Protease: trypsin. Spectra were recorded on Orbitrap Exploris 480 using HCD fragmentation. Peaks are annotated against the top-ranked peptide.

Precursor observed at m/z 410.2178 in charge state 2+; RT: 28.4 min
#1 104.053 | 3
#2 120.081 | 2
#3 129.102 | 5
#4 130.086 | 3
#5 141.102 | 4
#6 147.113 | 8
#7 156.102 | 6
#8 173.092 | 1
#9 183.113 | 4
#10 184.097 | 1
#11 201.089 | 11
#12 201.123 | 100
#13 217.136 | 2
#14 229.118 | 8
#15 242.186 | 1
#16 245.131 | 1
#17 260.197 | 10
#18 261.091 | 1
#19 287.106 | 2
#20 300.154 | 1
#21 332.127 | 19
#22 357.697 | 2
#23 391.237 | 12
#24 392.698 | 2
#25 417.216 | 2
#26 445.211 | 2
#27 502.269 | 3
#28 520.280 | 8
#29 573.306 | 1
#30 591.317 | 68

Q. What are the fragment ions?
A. y1 (147.113), y2 (260.197), y3 (391.237), y4 (520.280), y5 (591.317), b2 (229.118), b3 (300.154), y1-H2O (129.102), y1-NH3 (130.086), y2-H2O (242.186), y4-H2O (502.269), y5-H2O (573.306), a2 (201.123), int. AE-CO (173.092), int. AE (201.089), int. ML-CO (217.136), int. ML (245.131), int. EM (261.091), int. AEM (332.127), int. IAEM (445.211), Imm-M (104.053)

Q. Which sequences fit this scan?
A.
- DIAEMLK: 0.99

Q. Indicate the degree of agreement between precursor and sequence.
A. Compared with the calculated m/z (410.2177), the error amounts to +0.3 ppm.

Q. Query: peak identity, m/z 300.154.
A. The annotation at m/z 300.154 is b3, which stands for the first 3 residues (DIA), charge 1+.

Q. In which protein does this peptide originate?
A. Transcriptional regulator MntR (Amuc_0246, B2UME0), residues 29 to 35.